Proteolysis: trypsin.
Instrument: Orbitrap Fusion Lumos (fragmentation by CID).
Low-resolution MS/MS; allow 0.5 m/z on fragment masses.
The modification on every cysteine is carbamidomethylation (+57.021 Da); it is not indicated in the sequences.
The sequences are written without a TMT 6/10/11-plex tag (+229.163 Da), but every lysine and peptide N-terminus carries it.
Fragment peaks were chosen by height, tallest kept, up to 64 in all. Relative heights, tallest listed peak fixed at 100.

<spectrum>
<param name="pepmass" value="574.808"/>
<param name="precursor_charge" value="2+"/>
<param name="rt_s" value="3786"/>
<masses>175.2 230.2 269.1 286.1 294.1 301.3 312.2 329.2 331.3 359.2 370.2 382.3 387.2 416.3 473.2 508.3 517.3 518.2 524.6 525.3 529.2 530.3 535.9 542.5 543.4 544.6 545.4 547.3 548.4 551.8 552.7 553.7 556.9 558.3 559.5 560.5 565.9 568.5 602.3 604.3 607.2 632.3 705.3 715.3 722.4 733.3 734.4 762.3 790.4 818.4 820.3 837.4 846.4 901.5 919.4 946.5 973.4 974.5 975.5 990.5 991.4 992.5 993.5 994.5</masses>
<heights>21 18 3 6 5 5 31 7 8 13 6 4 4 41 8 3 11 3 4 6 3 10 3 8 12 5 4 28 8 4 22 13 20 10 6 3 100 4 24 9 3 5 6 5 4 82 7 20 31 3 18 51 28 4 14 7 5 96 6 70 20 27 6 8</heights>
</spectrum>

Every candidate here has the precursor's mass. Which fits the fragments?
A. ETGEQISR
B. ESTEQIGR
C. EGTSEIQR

Candidate C: EGTSEIQR. b and y ions with a match: 6 for A, 8 for B and 11 for C.

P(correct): 0.99
Fragment annotation: {"175.2": "y1", "286.1": "y2-NH3", "331.3": "a1", "359.2": "b1", "416.3": "y3 or b2", "517.3": "b3", "518.2": "b3 13C", "565.9": "precursor-H2O²⁺", "604.3": "b4", "632.3": "y5", "705.3": "a5", "733.3": "y6", "734.4": "y6 13C", "790.4": "y7", "818.4": "a6", "846.4": "b6", "946.5": "a7", "974.5": "b7", "975.5": "b7 13C"}